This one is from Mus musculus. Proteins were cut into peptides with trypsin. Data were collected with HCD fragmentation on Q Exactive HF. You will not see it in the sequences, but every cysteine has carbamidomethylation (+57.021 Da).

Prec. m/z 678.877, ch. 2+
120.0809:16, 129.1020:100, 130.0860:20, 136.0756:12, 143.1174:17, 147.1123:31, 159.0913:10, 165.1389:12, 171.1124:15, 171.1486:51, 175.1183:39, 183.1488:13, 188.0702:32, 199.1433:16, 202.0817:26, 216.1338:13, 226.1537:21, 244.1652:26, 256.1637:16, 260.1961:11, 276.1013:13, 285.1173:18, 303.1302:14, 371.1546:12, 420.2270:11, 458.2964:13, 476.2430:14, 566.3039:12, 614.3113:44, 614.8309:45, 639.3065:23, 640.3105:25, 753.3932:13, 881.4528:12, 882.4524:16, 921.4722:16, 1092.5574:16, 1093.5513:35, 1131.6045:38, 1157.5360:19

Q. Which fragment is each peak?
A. y1 +K = 147.1123, y2 +L = 260.1961, y3 +C = 420.2270, y8 = 921.4722, y10 +PI = 1131.6045, y10^2 = 566.3039, y11^2 +P = 614.8309, b2 +KP = 226.1537, y1-H2O = 129.1020, y1-NH3 = 130.0860

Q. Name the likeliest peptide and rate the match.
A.
- KPPITVDSVCLK (confidence 0.99)

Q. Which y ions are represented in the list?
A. y1, y2, y3, y8, y10 and y11.

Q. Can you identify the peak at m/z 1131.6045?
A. The ion y10 accounts for m/z 1131.6045: the last 10 residues (PITVDSVCLK), charge 1+.